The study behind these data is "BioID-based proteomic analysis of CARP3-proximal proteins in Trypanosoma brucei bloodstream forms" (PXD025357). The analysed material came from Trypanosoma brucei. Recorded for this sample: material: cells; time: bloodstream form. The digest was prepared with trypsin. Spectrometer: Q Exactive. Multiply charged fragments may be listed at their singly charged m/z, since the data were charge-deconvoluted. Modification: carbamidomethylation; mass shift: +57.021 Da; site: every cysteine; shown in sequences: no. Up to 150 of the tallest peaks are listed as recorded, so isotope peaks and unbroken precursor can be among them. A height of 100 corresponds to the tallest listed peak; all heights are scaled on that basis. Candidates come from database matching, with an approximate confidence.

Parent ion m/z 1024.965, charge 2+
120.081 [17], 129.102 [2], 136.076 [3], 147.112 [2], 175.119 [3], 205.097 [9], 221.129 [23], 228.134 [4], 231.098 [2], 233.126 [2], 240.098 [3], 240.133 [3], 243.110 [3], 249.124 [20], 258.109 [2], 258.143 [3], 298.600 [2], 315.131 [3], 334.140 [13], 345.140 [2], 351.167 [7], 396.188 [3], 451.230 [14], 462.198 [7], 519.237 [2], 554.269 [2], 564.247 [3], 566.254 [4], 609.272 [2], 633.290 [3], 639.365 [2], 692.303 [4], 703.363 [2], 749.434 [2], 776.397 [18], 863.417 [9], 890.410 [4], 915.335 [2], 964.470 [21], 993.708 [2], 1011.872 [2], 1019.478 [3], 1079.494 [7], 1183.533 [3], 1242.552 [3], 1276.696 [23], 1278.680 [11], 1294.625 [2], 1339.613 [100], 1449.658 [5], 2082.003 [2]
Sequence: TFFGEQPYDTSPIDFT(fo)R
Probability: 90%
Modified residues: formylation on T16 | Chemical formula: C94H129N21O31 | Monoisotopic mass: 2047.9163 Da | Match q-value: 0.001 | Protein match: Acetyl-CoA carboxylase, putative (Tb08.10K10.720, Q57YR7) | Position in protein: 386-402
Peaks accounted for:
175.12 y1 +R
451.23 y3 +FT(fo)
566.25 y4 +D
776.40 y6 +PI
863.42 y7 +S
964.47 y8 +T
1079.49 y9 +D
1242.55 y10 +Y
1339.61 y11 +P
249.12 b2 +TF
396.19 b3 +F
1449.66 y12-H2O
564.25 b5-H2O
692.30 b6-H2O
221.13 a2
205.10 int. FG
240.10 int. EQ-H2O
258.11 int. EQ
315.13 int. GEQ
334.14 int. FGE
462.20 int. FGEQ
120.08 F immonium
136.08 Y immonium